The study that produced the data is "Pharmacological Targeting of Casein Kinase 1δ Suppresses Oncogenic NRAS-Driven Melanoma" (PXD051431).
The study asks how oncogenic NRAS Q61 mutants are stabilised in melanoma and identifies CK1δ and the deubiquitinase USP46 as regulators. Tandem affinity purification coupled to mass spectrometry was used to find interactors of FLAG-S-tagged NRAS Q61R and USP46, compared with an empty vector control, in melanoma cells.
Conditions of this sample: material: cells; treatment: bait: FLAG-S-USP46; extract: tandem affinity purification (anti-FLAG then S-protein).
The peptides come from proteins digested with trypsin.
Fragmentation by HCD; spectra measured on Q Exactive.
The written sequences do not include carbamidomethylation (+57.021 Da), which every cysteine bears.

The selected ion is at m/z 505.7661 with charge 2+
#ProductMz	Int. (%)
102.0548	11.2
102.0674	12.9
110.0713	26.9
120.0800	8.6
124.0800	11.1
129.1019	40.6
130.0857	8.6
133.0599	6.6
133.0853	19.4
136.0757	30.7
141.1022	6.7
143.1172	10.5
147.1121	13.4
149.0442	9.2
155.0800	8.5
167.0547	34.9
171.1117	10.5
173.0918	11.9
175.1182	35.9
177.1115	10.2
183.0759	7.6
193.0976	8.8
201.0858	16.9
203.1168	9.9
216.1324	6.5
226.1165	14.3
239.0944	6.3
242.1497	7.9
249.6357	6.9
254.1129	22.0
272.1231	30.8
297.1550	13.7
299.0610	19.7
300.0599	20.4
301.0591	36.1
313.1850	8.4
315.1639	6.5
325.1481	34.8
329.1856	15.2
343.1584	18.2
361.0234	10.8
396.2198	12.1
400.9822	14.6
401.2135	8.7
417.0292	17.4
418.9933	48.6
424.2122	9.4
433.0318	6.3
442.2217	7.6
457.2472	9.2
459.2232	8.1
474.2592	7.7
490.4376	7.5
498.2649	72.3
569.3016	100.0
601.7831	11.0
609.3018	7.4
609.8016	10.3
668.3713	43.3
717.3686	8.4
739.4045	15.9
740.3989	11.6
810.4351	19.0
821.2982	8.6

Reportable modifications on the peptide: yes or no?
None to report.

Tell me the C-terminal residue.
R (arginine).

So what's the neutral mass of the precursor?
The m/z less the proton mass (1.00728), all multiplied by 2, is 1009.518 Da.

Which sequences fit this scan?
1) EAAAVAPPER: 99%

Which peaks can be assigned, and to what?
y1 175.1182; y3 401.2135; y4 498.2649; y5 569.3016; y6 668.3713; y7 739.4045; y8 810.4351; b2 201.0858; b3 272.1231; b4 343.1584; b5 442.2217; b2-H2O 183.0759; b3-H2O 254.1129; b4-H2O 325.1481; b5-H2O 424.2122; a1 102.0548; a2 173.0918; a4 315.1639; internal AV-CO 143.1172; internal AV 171.1117; internal AAV 242.1497; internal AAAV 313.1850

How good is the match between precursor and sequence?
With a calculated m/z of 505.7669, the error comes to -1.6 ppm.

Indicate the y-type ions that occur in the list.
y1, y3, y4, y5, y6, y7 and y8.

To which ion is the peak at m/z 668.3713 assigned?
m/z: 668.3713 | Ion: y6 | Description: the last 6 residues (VAPPER), charge 1+